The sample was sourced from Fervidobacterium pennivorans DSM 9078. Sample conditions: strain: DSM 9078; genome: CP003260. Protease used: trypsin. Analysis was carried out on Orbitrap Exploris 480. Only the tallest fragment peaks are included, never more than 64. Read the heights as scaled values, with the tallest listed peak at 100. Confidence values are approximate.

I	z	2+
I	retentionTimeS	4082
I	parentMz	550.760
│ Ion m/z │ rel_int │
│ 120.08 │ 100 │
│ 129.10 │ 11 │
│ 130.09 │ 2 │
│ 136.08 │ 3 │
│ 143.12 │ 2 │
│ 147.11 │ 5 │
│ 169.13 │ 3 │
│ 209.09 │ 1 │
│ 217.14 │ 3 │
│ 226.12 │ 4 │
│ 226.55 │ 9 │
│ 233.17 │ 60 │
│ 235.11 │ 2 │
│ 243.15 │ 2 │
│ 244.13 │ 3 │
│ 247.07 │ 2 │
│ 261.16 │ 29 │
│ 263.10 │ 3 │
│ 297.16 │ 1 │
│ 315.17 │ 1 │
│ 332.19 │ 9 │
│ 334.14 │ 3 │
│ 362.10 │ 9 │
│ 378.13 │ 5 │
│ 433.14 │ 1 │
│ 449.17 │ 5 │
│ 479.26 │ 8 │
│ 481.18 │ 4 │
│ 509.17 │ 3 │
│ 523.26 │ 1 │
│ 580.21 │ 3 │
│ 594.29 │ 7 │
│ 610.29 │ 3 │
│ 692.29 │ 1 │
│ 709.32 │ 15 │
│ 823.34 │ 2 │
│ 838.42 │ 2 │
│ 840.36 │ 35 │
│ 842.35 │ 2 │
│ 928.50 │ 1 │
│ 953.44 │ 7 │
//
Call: FLMDDFANK
Confidence: 99%
Mods: none
Bond coverage: 8 of 8
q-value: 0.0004
Protein's organism: Fervidobacterium pennivorans
Neutral mass: 1099.505 Da
What each peak is: 120.08 Imm-F; 129.10 y1-H2O; 130.09 y1-NH3; 147.11 y1; 233.17 a2; 235.11 int. DF-CO; 243.15 b2-H2O; 244.13 y2-NH3; 247.07 int. MD; 261.16 b2; 263.10 int. DF; 315.17 y3-NH3; 332.19 y3; 334.14 int. DFA; 362.10 int. MDD; 378.13 int. DDF; 449.17 int. DDFA; 479.26 y4; 509.17 int. MDDF; 594.29 y5; 692.29 y6-NH3; 709.32 y6; 823.34 y7-NH3; 840.36 b7; 953.44 y8